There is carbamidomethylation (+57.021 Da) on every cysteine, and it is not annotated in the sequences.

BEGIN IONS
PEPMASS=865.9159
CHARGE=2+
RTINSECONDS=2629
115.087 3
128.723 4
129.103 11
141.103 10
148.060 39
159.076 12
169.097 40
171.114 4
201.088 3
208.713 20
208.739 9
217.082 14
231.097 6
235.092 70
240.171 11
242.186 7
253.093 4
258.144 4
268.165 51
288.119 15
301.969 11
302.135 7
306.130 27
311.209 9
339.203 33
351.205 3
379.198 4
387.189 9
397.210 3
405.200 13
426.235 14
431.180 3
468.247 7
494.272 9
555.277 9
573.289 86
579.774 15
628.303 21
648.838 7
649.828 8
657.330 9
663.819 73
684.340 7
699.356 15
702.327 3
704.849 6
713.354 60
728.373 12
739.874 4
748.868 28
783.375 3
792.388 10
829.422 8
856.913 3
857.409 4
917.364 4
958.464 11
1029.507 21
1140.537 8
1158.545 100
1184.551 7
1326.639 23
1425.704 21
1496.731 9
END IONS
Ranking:
1. IKHDYATEAEPAVASE 0.99
Mods: none
Chemical formula: C75H115N19O28
Mass error: +0.8 ppm
Explained intensity: 87%
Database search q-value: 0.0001
Protein's organism: Arabidopsis thaliana
Observed mass: 1729.817 Da
Annotated peaks:
* 1158.545 = b10
* 573.289 = y6
* 663.819 = b12^2
* 235.092 = y2
* 713.354 = b13^2
* 268.165 = internal PAV
* 169.097 = internal PA
* 148.060 = y1
* 339.203 = internal PAVA
* 748.868 = b14^2
* 306.130 = y3
* 1326.639 = b12
* 1425.704 = b13
* 628.303 = b11^2
* 1029.507 = b9
* 288.119 = y3-H2O
* 579.774 = b10^2
* 426.235 = internal PAVAS
* 217.082 = y2-H2O
* 405.200 = y4
* 159.076 = internal AS
* 728.373 = b6
* 958.464 = b8
* 141.103 = internal PA-CO
* 792.388 = b15^2
* 657.330 = b5
* 494.272 = b4
* 387.189 = y4-H2O
* 1496.731 = b14
* 555.277 = y6-H2O
* 829.422 = b7
* 1140.537 = b10-H2O
* 302.135 = internal ATE
* 242.186 = b2
* 704.849 = b13-NH3^2
* 231.097 = internal TE
* 739.874 = b14-H2O^2
* 171.114 = internal AV
* 258.144 = internal VAS
* 857.409 = prec-NH3^2
* 253.093 = internal HD
* 201.088 = internal EA
* 431.180 = internal TEAE
* 783.375 = b15-H2O^2
* 702.327 = y7
* 397.210 = internal EPAV
* 856.913 = prec-H2O^2

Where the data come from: Taxon: Arabidopsis thaliana. Digestion: trypsin. These are HCD spectra acquired on Q Exactive HF.